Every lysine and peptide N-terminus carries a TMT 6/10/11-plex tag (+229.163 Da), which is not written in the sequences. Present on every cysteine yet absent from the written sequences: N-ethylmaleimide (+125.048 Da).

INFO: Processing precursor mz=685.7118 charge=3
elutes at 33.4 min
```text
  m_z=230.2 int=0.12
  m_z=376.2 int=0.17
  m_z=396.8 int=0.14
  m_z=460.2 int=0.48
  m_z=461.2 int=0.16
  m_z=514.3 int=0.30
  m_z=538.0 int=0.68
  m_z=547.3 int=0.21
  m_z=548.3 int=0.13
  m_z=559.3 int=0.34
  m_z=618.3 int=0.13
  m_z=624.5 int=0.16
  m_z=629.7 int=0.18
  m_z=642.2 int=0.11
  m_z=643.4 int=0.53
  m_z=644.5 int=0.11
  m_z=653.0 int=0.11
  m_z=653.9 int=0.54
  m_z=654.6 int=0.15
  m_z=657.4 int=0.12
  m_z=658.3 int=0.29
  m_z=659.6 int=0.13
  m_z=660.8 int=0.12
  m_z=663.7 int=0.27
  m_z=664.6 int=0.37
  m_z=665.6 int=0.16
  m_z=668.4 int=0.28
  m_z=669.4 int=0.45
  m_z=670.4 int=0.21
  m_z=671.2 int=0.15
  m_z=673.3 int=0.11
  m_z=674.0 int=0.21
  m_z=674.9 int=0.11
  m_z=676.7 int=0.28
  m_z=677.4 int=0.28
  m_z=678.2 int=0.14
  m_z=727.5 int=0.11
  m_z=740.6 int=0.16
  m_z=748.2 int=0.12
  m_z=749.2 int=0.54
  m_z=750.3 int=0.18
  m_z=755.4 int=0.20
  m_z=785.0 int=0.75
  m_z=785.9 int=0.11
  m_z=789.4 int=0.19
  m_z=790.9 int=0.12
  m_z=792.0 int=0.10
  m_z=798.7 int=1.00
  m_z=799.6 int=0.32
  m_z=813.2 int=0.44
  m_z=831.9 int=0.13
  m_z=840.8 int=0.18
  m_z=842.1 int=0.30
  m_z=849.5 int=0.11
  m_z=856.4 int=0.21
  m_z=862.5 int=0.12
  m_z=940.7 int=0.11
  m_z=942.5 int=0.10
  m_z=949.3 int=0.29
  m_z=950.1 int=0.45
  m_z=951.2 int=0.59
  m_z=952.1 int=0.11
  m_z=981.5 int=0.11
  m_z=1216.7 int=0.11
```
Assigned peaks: 376.2 (y1+) | 547.3 (y3+) | 789.4 (y5+) | 538.0 (y7++) | 749.2 (y11++) | 798.7 (y12++) | 856.4 (y13++) | 460.2 (b2+) | 559.3 (b3+) | 981.5 (b7+) | 840.8 (b13++) | 658.3 (y4-H2O+) | 461.2 (b2+ iso1)
Suggested sequence: DDVPPLDREIEGNK
Confidence: 99%
Chemical formula: C83[13C]8H149N21[15N]2O30; Monoisotopic mass: 2054.1050 Da; Matched intensity: 29%; Cleavages seen: 7 of 13; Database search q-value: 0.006; From protein: H(+)/Cl(-) exchange transporter 5 (Clcn5, Q9WVD4); Protein positions: 44-57; Precursor neutral mass: 2054.114 Da

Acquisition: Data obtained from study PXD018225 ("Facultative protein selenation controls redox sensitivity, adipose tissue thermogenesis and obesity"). The sample derives from Mus musculus. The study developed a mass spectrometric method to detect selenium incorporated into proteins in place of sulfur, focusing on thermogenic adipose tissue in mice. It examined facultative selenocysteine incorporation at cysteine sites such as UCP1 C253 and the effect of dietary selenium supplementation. Digestion protease: trypsin. Run on LTQ Orbitrap Velos, fragmented with CID. The fragment scans are low resolution (about ±0.5 m/z).